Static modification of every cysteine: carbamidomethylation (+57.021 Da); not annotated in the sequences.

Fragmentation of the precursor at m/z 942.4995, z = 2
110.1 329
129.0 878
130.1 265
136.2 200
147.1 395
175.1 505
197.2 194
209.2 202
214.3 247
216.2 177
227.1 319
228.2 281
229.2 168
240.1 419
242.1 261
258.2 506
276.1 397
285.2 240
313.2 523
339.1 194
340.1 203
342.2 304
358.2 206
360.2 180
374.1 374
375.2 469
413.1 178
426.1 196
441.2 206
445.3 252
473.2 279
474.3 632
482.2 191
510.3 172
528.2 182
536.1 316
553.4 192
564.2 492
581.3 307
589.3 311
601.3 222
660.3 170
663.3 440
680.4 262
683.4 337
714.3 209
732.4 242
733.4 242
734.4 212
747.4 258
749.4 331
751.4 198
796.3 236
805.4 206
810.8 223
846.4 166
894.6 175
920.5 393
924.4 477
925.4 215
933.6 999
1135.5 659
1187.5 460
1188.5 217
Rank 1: GSLYATRPSLQGYITTR (confidence 90%)
Elemental formula: C83H134N24O26
Precursor mass error: -3.0 ppm
Matched intensity: 27%
Bond coverage: 5 of 16
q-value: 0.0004
Residues whose order the peaks leave open: G1-L3, Y4-R7, S9-T15
Interpreted peaks:
110.1 329 ?
129.0 878 ?
130.1 265 ?
136.2 200 ?
147.1 395 ?
175.1 505 y1+
197.2 194 ?
209.2 202 ?
214.3 247 ?
216.2 177 ?
227.1 319 ?
228.2 281 ?
229.2 168 ?
240.1 419 b3-H2O+
242.1 261 ?
258.2 506 b3+
276.1 397 y2+
285.2 240 ?
313.2 523 ?
339.1 194 ?
340.1 203 ?
342.2 304 ?
358.2 206 ?
360.2 180 y3-NH3+
374.1 374 ?
375.2 469 ?
413.1 178 ?
426.1 196 ?
441.2 206 ?
445.3 252 ?
473.2 279 y4-NH3+
474.3 632 b5-H2O+
482.2 191 ?
510.3 172 ?
528.2 182 ?
536.1 316 ?
553.4 192 ?
564.2 492 ?
581.3 307 ?
589.3 311 ?
601.3 222 ?
660.3 170 ?
663.3 440 ?
680.4 262 ?
683.4 337 ?
714.3 209 ?
732.4 242 b7-NH3+ or y13++
733.4 242 ?
734.4 212 ?
747.4 258 ?
749.4 331 b7+
751.4 198 ?
796.3 236 ?
805.4 206 ?
810.8 223 ?
846.4 166 b8+
894.6 175 ?
920.5 393 ?
924.4 477 ?
925.4 215 ?
933.6 999 precursor-H2O++
1135.5 659 y10+
1187.5 460 ?
1188.5 217 ?

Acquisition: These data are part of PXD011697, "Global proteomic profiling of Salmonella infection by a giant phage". Sample organism: Salmonella phage SPN3US. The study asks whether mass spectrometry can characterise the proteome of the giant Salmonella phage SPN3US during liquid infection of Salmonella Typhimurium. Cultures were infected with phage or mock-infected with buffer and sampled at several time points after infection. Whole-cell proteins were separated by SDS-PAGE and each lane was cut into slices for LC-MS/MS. Experimental condition: material: cells; medium: M9CA medium with glucose. The digesting enzyme was trypsin. Instrument used: Orbitrap Fusion Lumos. Expect fragment mass errors of up to 0.5 m/z.